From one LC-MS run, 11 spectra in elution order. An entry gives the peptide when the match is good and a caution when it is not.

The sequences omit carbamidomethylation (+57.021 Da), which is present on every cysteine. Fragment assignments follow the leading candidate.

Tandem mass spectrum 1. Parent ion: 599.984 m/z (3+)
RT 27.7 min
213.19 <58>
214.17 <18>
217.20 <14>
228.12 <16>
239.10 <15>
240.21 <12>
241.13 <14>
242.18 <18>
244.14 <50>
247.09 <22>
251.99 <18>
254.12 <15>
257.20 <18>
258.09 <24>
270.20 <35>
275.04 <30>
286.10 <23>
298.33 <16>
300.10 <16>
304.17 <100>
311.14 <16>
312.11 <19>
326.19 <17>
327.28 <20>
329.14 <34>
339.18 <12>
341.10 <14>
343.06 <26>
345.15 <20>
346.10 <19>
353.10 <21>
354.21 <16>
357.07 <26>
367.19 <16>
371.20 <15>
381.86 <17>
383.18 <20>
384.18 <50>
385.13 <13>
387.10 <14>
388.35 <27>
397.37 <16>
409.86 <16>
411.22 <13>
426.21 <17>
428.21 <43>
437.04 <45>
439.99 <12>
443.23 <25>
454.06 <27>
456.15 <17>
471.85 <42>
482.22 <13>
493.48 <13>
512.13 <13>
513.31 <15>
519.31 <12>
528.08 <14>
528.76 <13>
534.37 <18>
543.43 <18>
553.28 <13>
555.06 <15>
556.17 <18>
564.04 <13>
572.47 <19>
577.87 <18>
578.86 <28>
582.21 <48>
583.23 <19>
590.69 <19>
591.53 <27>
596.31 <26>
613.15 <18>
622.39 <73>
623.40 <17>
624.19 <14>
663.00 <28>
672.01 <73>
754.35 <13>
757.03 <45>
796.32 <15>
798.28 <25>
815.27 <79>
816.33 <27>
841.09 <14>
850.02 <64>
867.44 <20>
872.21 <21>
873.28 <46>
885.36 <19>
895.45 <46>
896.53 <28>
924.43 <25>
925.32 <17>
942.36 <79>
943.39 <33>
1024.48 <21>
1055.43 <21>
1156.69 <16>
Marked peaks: 345.15 [y2 +K[Butyryl]K] | 482.22 [y3 +H] | 596.31 [y4 +N] | 798.28 [y6 +SD] | 885.36 [y7 +S] | 942.36 [y8 +G] | 471.85 [y8++] | 1055.43 [y9 +I] | 1156.69 [y10 +T] | 578.86 [y10++] | 622.39 [y11++ +S] | 672.01 [y12++ +V] | 757.03 [y14++ +GI] | 850.02 [y16++ +GE] | 286.10 [b3 +VGE] | 343.06 [b4 +G] | 456.15 [b5 +I] | 327.28 [y2-H2O] | 867.44 [y7-H2O] | 258.09 [a3] | 943.39 [y8 M+1]
Sequence: VGEGIVSTIGSSDNHK[Butyryl]K
Confidence: 0.85
Next best: none of these (confidence 0.15)
Mods: butyrylation on K16

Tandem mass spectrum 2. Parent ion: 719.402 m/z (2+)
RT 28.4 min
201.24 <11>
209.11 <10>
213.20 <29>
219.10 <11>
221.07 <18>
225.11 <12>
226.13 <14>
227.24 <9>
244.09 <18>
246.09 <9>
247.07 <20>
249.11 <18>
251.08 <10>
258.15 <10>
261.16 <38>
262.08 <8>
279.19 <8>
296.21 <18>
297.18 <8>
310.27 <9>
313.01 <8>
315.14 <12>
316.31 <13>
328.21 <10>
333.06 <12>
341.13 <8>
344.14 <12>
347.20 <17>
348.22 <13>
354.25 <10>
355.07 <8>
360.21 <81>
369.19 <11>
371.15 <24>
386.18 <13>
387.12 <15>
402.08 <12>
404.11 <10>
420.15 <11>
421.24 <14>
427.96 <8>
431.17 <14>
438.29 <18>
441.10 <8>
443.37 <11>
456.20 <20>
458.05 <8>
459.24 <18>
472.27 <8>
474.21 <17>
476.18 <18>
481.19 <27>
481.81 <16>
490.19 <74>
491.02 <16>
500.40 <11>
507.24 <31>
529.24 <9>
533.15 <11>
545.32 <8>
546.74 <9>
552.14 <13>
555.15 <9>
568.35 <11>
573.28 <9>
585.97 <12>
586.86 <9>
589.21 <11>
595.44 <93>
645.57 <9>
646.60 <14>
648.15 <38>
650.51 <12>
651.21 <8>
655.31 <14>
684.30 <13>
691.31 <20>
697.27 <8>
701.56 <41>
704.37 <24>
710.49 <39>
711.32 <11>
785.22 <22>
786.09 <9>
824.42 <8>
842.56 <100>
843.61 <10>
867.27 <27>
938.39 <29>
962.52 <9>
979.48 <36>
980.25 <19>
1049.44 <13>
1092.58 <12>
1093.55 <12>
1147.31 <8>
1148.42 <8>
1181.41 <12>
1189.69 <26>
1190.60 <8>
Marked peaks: 371.15 [y3 +PVR] | 684.30 [y6 +ANK] | 785.22 [y7 +T] | 842.56 [y8 +G] | 979.48 [y9 +H] | 490.19 [y9++] | 1092.58 [y10 +L] | 1189.69 [y11 +P] | 249.11 [b2 +FT] | 459.24 [b4 +PL] | 328.21 [b3-H2O] | 441.10 [b4-H2O] | 1049.44 [b10-H2O] | 221.07 [a2] | 431.17 [a4] | 568.35 [a5] | 595.44 [y11++ or y5-H2O] | 710.49 [p-H2O++] | 786.09 [y7 M+1] | 843.61 [y8 M+1] | 1190.60 [y11 M+1]
Sequence: FTPLHGTANKPVR
Confidence: 0.99
Mods: none

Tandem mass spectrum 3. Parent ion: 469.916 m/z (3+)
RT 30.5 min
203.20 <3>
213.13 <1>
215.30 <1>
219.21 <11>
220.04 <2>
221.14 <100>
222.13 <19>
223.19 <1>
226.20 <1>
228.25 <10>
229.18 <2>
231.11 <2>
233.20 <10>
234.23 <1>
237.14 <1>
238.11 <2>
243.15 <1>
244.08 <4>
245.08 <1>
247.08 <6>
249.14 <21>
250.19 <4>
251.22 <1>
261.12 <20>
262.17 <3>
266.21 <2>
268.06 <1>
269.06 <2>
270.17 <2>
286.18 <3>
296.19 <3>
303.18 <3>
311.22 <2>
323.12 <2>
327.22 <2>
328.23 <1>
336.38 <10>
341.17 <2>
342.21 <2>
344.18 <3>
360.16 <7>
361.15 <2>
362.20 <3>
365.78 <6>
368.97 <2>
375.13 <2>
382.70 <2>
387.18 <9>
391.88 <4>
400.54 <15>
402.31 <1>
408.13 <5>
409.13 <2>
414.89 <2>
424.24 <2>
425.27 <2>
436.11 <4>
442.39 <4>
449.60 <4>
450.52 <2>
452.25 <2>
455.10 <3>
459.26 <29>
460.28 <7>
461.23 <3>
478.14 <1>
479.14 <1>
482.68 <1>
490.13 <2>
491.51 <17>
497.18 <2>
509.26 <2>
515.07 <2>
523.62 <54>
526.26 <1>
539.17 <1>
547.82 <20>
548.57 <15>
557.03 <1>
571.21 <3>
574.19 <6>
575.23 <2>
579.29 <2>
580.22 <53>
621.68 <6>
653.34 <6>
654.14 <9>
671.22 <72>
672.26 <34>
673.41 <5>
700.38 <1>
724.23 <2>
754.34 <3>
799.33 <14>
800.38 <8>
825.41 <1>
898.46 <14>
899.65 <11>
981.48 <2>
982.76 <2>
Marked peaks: -
Sequence: unassigned

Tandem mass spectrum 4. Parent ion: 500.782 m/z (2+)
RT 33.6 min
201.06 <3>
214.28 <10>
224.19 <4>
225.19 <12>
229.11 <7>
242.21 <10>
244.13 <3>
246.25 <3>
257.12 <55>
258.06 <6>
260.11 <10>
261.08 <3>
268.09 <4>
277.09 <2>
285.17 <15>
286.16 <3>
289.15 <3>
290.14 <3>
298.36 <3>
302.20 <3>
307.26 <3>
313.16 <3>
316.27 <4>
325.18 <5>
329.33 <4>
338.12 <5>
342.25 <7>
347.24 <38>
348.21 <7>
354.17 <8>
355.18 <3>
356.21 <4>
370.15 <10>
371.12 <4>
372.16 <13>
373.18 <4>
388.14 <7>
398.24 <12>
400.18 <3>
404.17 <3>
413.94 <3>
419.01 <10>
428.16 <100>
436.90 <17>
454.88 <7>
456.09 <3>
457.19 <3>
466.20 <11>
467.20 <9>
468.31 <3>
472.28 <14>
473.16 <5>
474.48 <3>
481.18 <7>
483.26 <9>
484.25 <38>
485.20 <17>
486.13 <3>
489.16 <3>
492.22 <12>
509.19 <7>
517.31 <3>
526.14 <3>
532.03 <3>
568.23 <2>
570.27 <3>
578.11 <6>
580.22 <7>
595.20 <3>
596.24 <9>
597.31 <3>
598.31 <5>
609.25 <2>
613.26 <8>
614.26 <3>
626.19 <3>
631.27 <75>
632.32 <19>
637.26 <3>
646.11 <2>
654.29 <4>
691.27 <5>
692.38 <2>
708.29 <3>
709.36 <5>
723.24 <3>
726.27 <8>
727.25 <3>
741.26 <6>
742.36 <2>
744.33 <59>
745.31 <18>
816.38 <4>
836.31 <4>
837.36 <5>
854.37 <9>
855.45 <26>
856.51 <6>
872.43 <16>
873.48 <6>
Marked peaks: 260.11 [y2 +LK] | 347.24 [y3 +S] | 484.25 [y4 +H] | 631.27 [y5 +F] | 744.33 [y6 +I] | 872.43 [y7 +Q] | 436.90 [y7++] | 472.28 [y8++ +A] | 257.12 [b3 +GAQ] | 370.15 [b4 +I] | 517.31 [b5 +F] | 654.29 [b6 +H] | 741.26 [b7 +S] | 854.37 [b8 +L] | 242.21 [y2-H2O] | 466.20 [y4-H2O] | 613.26 [y5-H2O] | 855.45 [y7-NH3] | 637.26 [b6-NH3] | 837.36 [b8-NH3] | 229.11 [a3] | 428.16 [b8++ or y7-H2O++] | 371.12 [b4 M+1] | 632.32 [y5 M+1] | 742.36 [b7 M+1] | 745.31 [y6 M+1] | 856.51 [y7-NH3 M+1] | 873.48 [y7 M+1]
Sequence: GAQIFHSLK
Confidence: 0.99
Mods: none

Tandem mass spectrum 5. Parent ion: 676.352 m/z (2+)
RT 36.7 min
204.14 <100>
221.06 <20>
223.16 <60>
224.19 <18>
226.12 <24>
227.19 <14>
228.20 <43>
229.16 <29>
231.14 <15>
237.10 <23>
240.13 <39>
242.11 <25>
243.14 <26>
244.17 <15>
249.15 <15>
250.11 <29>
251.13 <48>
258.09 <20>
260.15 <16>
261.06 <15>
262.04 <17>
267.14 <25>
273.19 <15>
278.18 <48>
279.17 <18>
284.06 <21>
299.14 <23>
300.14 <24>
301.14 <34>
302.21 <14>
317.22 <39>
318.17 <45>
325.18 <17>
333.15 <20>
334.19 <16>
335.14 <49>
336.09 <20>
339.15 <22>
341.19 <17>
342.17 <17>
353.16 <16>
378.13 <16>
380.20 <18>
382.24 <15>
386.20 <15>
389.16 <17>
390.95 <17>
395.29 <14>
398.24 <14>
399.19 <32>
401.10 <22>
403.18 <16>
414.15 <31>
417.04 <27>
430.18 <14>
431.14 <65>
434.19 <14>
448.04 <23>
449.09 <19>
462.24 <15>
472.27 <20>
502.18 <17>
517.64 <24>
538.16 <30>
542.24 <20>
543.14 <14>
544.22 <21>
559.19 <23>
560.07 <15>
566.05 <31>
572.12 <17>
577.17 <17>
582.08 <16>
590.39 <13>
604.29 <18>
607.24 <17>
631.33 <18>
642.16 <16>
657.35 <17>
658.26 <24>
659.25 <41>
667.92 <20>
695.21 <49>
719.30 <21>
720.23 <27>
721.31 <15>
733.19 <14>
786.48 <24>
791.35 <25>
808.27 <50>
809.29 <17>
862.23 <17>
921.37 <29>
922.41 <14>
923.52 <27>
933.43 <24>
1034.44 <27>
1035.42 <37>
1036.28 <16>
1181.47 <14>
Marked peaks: 204.14 [y2 +GK] | 317.22 [y3 +I] | 431.14 [y4 +N] | 544.22 [y5 +I] | 657.35 [y6 +L] | 786.48 [y7 +E] | 923.52 [y8 +H] | 301.14 [b3 +GNE] | 566.05 [b5 +QH] | 695.21 [b6 +E] | 808.27 [b7 +L] | 921.37 [b8 +I] | 1035.42 [b9 +N] | 299.14 [y3-H2O] | 300.14 [y3-NH3] | 284.06 [b3-NH3] | 791.35 [b7-NH3] | 273.19 [a3] | 401.10 [a4] | 538.16 [a5] | 809.29 [b7 M+1] | 922.41 [b8 M+1] | 1036.28 [b9 M+1]
Sequence: GNEQHELINIGK
Confidence: 0.99
Mods: none

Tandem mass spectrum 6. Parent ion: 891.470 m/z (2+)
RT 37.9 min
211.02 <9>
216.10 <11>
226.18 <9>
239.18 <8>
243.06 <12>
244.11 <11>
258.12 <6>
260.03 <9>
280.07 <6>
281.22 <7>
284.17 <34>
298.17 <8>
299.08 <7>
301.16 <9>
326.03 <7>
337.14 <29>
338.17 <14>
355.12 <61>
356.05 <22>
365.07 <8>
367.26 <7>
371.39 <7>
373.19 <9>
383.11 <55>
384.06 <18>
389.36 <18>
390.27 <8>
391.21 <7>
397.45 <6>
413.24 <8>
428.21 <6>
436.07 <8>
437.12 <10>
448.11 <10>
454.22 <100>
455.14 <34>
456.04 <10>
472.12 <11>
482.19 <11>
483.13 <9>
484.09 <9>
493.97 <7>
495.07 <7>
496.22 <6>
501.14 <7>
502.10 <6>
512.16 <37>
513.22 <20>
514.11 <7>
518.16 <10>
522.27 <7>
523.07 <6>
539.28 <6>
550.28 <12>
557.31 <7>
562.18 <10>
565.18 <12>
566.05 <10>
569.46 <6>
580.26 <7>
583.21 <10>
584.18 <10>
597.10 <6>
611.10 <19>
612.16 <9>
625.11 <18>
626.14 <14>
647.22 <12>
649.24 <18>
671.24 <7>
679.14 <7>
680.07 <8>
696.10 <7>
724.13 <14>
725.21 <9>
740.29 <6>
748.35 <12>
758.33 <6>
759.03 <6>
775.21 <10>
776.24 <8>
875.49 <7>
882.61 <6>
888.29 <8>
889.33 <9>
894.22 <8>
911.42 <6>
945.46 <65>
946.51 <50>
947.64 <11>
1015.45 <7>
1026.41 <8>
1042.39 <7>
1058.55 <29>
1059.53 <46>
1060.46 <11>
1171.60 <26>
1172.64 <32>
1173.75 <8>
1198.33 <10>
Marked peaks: 389.36 [y3 +NKK] | 518.16 [y4 +E] | 647.22 [y5 +E] | 775.21 [y6 +Q] | 945.46 [y8 +GL] | 1058.55 [y9 +I] | 1171.60 [y10 +I] | 383.11 [b4] | 482.19 [b5 +V] | 611.10 [b6 +E] | 258.12 [y2-NH3] | 501.14 [y4-NH3] | 758.33 [y6-NH3] | 365.07 [b4-H2O] | 355.12 [a4] | 454.22 [a5] | 583.21 [a6] | 882.61 [p-H2O++] | 384.06 [b4 M+1] | 612.16 [b6 M+1]
Sequence: VGD[Dehydrated]EVEIIGLQEENKK
Confidence: 0.45
Next best: VGDE[Dehydrated]VEIIGLQEENKK (confidence 0.35); none of these (confidence 0.20)

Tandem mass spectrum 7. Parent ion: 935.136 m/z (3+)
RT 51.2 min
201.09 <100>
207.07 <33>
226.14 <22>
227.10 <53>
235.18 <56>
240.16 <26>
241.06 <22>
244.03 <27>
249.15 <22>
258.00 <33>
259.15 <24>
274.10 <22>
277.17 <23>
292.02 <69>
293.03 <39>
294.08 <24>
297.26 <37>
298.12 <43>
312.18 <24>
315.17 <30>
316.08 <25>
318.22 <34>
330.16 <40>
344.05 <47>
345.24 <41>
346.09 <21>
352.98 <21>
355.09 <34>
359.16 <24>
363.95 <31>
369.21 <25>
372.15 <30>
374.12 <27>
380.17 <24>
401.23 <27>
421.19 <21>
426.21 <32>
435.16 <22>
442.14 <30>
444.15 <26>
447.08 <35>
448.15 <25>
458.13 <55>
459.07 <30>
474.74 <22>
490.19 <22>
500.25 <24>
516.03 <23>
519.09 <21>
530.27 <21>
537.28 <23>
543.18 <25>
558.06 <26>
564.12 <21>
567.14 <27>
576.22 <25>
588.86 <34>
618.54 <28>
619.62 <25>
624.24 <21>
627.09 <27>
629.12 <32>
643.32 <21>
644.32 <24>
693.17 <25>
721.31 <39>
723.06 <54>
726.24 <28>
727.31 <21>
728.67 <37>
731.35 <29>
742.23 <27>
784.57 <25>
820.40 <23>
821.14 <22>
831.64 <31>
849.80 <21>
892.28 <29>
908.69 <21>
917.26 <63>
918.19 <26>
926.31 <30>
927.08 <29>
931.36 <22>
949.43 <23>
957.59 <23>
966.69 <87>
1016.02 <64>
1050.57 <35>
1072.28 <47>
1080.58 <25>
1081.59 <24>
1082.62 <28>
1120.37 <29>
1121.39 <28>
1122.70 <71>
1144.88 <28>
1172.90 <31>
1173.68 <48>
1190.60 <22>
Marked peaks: 728.67 [y14++] | 849.80 [y16++ +EI] | 966.69 [y18++ +SF] | 1016.02 [y19++ +V] | 1080.58 [y20++ +E] | 1144.88 [y21++ +Q] | 201.09 [b2 +SL] | 330.16 [b3 +E] | 644.32 [b6 +EGQ] | 530.27 [y5-NH3] | 312.18 [b3-H2O] | 618.54 [y6 or b11++] | 1172.90 [b22++ or y22++]
Sequence: SLEEGQEVSFEIVEGNRGPQASN[Deamidated]VVK
Confidence: 0.85
Next best: SLEEGQEVSFEIVEGN[Deamidated]RGPQASNVVK (confidence 0.05)
Mods: deamidation on N23

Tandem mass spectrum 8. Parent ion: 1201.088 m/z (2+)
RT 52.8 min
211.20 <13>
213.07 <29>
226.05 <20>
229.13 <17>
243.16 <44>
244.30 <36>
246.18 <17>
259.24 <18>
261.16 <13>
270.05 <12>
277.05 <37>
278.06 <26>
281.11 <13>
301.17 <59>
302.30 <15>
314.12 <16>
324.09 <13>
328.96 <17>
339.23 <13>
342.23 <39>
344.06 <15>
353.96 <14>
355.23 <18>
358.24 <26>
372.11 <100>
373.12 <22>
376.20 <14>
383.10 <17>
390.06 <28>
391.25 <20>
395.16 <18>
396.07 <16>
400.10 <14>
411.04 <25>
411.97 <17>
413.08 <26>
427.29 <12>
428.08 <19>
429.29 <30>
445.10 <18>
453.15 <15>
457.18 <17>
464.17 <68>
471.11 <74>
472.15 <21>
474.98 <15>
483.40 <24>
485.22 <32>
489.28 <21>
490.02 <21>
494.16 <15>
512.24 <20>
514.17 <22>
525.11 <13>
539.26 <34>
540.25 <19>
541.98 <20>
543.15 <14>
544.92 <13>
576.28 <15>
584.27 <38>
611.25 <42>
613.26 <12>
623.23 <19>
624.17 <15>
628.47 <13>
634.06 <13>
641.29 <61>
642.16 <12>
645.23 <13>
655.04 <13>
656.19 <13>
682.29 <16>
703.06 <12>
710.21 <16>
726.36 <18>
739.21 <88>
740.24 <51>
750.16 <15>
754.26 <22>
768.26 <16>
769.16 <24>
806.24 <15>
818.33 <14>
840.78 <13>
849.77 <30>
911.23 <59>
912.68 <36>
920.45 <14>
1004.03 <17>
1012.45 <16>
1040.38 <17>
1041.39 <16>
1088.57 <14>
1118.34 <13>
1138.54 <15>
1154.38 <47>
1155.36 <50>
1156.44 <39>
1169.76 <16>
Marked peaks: 301.17 [y3 +GPK] | 464.17 [y4 +Y] | 611.25 [y5 +F] | 682.29 [y6 +A] | 739.21 [y7 +G] | 911.23 [y9 +GD] | 1040.38 [y10 +E] | 1154.38 [y11 +N] | 213.07 [b2 +VL] | 342.23 [b3 +E] | 471.11 [b4 +E] | 584.27 [b5 +L] | 641.29 [b6 +G] | 754.26 [b7 +L] | 226.05 [y2-H2O] | 324.09 [b3-H2O] | 453.15 [b4-H2O] | 623.23 [b6-H2O] | 314.12 [a3] | 613.26 [a6] | 726.36 [a7] | 472.15 [b4 M+1] | 642.16 [b6 M+1] | 740.24 [y7 M+1]
Sequence: VLEELGLSYEINEGDGAFYGPK picked at isotope +1
Confidence: 0.98
Mods: none

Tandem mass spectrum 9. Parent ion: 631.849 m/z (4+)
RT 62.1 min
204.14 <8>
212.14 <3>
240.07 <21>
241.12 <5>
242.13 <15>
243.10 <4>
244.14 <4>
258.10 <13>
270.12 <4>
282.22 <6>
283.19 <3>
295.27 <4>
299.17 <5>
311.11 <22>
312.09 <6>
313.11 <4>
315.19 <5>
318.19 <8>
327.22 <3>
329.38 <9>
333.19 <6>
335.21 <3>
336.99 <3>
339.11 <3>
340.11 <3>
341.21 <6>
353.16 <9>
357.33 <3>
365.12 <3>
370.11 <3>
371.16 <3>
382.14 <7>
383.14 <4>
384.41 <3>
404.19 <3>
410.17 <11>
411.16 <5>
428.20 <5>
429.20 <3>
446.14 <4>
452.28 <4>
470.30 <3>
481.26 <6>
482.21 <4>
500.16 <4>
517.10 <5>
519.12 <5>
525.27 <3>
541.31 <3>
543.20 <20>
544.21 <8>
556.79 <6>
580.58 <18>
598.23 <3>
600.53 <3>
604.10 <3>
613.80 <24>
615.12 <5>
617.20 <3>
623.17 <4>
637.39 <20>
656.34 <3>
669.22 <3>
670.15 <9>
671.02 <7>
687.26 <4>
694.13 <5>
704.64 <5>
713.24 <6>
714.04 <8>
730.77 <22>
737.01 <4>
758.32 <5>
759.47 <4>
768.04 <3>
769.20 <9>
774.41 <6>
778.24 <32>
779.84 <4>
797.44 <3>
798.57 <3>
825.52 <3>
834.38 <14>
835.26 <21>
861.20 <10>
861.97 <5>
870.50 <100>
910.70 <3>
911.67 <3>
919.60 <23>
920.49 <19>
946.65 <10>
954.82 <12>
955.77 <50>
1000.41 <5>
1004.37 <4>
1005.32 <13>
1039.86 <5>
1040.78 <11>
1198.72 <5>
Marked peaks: 204.14 [y2 +GK] | 333.19 [y3 +E] | 543.20 [y5 +PI] | 1198.72 [y10] | 778.24 [y13++ +ENL] | 834.38 [y14++ +I] | 870.50 [y15++ +A] | 580.58 [y15+++] | 919.60 [y16++ +V] | 613.80 [y16+++] | 954.82 [y17++ +A] | 637.39 [y17+++] | 318.19 [b3 +GME] | 517.10 [b5 +QA] | 687.26 [b7 +VA] | 315.19 [y3-H2O] | 861.20 [y15-H2O++] | 670.15 [y18+++ or b7-NH3] | 544.21 [y5 M+1]
Sequence: GMEQAVAVAIENLK[Butyryl]EISKPIEGK
Confidence: 0.70
Next best: GMEQAVAVAIENLKEISK[Butyryl]PIEGK (confidence 0.15); none of these (confidence 0.15)

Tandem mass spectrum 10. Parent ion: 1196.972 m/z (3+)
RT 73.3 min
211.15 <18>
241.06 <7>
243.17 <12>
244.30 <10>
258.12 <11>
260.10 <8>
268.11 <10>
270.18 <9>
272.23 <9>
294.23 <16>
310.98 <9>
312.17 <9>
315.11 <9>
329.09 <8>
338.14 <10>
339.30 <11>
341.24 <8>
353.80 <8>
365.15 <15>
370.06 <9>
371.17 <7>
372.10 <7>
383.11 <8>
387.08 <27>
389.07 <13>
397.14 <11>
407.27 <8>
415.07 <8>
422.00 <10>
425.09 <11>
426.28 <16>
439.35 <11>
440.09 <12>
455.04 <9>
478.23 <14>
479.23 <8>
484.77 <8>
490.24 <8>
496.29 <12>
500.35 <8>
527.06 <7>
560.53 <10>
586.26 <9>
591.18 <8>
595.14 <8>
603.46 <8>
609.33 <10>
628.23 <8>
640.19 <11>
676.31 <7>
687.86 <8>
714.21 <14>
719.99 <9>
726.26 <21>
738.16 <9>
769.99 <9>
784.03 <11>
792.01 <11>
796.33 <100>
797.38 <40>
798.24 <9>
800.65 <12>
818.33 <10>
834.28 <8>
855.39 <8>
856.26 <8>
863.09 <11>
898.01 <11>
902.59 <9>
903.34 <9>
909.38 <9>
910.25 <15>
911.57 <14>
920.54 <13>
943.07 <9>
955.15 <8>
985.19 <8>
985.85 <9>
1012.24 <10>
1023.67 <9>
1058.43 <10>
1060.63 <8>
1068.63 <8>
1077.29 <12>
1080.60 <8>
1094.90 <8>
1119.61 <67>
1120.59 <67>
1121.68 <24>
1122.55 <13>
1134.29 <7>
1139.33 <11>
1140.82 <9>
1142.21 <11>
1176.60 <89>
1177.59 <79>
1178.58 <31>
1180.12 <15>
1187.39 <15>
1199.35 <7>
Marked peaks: 338.14 [y2 +YR] | 439.35 [y3 +T] | 586.26 [y4 +F] | 796.33 [y6 +PL] | 909.38 [y7 +L] | 1119.61 [y9 +PI] | 1176.60 [y10 +G] | 383.11 [b4] | 496.29 [b5 +I] | 609.33 [b6 +L] | 676.31 [b12++] | 719.99 [b13++ +S] | 1012.24 [b18++] | 365.15 [b4-H2O] | 478.23 [b5-H2O] | 797.38 [y6 M+1] | 1177.59 [y10 M+1]
Sequence: IAPTILEQVRDDSPVMQEEIFGPILPLFTYR picked at isotope +1
Confidence: 0.98
Mods: none

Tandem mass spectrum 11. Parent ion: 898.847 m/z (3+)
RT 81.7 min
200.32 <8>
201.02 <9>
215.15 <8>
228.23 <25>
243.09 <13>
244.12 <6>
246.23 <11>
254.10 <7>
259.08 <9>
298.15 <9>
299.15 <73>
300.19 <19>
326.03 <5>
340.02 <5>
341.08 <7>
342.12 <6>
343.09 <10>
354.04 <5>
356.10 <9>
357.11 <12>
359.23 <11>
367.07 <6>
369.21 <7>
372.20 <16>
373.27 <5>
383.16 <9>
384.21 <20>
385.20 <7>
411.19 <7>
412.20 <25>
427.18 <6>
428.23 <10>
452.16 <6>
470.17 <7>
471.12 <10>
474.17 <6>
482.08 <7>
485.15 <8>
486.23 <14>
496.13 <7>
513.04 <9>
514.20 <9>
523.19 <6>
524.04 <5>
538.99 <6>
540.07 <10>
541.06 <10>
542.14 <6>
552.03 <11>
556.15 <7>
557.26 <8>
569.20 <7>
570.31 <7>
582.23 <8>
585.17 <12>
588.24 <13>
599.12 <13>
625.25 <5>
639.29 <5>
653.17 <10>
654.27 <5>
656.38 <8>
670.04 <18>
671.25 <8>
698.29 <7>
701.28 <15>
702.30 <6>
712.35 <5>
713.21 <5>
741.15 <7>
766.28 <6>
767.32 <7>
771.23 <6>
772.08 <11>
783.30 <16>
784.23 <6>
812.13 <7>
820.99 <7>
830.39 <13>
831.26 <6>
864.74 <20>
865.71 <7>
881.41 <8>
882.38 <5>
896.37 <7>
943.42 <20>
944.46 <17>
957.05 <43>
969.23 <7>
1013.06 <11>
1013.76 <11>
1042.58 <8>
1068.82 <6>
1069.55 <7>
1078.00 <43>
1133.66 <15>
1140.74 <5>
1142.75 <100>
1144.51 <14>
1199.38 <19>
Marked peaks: 246.23 [y2 +VK] | 359.23 [y3 +L] | 474.17 [y4 +D] | 588.24 [y5 +N] | 701.28 [y6 +L] | 830.39 [y7 +E] | 943.42 [y8 +L] | 1042.58 [y9 +V] | 820.99 [y14++] | 864.74 [y15++ +S] | 957.05 [y17++ +IA] | 1013.06 [y18++ +I] | 1078.00 [y19++ +E] | 299.15 [b3 +ALN] | 412.20 [b4 +I] | 541.06 [b5 +E] | 783.30 [b7 +EI] | 896.37 [b8 +I] | 523.19 [b5-H2O] | 653.17 [b6-NH3] | 766.28 [b7-NH3] | 384.21 [a4] | 654.27 [b6-NH3 M+1] | 702.30 [y6 M+1] | 784.23 [b7 M+1] | 831.26 [y7 M+1]
Sequence: ALNIEEIIASVK[Butyryl]EATVLELNDLVK
Confidence: 0.75
Next best: none of these (confidence 0.25)

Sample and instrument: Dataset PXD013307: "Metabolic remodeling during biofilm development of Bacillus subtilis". The material is from Bacillus subtilis subsp. subtilis NCIB 3610 = ATCC 6051 = DSM 10. Sample conditions: strain: NCIB 3610; material: pellicle biofilm cells; time: 32 h. Enzyme: trypsin. Fragmentation mode: HCD. Expect fragment mass errors of up to 0.5 m/z.